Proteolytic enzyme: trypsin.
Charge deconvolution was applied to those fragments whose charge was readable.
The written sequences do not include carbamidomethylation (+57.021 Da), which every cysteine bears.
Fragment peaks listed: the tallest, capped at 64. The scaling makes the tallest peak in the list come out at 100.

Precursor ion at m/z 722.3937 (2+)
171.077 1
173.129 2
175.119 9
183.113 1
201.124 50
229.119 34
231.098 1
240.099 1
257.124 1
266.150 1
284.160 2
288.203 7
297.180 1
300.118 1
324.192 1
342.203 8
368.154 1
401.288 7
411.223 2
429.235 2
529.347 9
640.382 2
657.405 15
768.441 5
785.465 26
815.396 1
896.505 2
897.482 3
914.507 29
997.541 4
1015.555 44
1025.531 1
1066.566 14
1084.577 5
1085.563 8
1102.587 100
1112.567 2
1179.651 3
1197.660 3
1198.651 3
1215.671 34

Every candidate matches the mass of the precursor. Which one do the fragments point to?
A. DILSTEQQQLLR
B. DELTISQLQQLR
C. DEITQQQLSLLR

Answer A: DILSTEQQQLLR.

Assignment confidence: 0.99
Identified fragments: 1102.587: y9 | 201.124: a2 | 1015.555: y8 | 229.119: b2 | 1215.671: y10 | 914.507: y7 | 785.465: y6 | 657.405: y5 | 175.119: y1 | 529.347: y4 | 342.203: b3 | 1085.563: y9-17 | 288.203: y2 | 401.288: y3 | 1084.577: y9-18 | 768.441: y6-17 | 997.541: y8-18 | 897.482: y7-17 | 1198.651: y10-17 | 1197.660: y10-18 | 429.235: b4 | 411.223: b4-18 | 640.382: y5-17 | 231.098: int. TE | 257.124: int. QQ | 324.192: b3-18